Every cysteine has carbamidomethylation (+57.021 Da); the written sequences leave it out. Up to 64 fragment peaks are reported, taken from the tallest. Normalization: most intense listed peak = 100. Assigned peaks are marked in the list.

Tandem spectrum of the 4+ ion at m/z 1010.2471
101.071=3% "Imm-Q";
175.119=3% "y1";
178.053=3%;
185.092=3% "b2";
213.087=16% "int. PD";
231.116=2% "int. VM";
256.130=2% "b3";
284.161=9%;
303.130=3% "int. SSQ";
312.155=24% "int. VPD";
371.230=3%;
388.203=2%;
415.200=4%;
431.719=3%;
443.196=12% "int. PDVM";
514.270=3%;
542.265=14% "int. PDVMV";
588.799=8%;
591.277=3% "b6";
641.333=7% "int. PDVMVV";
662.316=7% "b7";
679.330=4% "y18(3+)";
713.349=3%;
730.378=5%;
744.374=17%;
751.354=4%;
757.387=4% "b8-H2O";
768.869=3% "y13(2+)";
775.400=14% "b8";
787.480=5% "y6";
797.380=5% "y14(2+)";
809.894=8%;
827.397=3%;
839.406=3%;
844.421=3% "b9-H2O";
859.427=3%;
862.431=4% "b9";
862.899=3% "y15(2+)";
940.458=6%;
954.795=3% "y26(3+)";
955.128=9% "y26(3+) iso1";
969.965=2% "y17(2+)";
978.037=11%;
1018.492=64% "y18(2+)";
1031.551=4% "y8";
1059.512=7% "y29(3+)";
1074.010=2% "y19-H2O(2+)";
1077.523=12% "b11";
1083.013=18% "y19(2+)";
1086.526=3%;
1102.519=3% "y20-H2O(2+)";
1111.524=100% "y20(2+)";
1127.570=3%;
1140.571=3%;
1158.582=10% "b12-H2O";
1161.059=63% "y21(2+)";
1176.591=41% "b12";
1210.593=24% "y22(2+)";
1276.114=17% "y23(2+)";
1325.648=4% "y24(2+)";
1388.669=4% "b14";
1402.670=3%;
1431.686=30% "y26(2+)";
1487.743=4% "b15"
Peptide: SPASTFALSSQVPDVMVVGEPTLMGGEFGDEDERLITR (medium, 80%) or PSASTFALSSQVPDVMVVGEPTLMGGEFGDEDERLITR (very low, 15%)
Observed mass: 4036.959 Da

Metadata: Species of origin: Homo sapiens. Sample conditions: strain: U2OS; material: cells; method: Q Exactive HF; fraction: F4. Enzyme: trypsin. For these spectra the fragmentation method was HCD.